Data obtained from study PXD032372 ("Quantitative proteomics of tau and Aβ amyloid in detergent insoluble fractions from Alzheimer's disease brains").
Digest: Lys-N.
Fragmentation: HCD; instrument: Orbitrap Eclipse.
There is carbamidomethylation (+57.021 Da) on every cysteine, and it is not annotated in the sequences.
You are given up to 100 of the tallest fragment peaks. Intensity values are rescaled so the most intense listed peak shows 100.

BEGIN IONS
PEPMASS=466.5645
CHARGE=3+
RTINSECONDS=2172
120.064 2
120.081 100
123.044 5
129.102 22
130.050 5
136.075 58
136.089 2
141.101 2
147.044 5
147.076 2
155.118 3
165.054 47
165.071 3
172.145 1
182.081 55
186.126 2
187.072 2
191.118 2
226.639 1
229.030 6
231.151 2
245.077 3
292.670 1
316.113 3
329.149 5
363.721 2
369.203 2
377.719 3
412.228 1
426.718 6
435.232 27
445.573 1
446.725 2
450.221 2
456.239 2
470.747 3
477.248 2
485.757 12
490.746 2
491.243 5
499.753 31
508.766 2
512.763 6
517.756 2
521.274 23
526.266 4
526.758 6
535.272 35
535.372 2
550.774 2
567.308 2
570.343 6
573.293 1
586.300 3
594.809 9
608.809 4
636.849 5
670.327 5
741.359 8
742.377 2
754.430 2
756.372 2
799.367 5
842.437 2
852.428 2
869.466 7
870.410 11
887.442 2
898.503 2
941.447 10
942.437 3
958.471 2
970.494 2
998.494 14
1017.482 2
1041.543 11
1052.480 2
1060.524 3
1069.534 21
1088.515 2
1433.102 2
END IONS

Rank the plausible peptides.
{"KANNRVADEAFY": "very strong, 99%"}

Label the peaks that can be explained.
120.081: imm F, 136.075: imm Y, 172.145: a2, 182.081: y1, 187.072: internal AD, 245.077: internal DE, 292.670: b5^2+, 316.113: internal ADE, 329.149: y2, 369.203: b7-17^2+, 377.719: b7^2+, 426.718: b8-17^2+, 435.232: b8^2+, 490.746: b9-18^2+, 491.243: b9-17^2+, 499.753: b9^2+, 526.266: b10-18^2+, 526.758: b10-17^2+, 535.272: b10^2+, 608.809: b11^2+, 754.430: b7, 852.428: b8-17, 998.494: b9, 1041.543: a10, 1069.534: b10

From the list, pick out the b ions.
b5, b7, b8, b9, b10 and b11.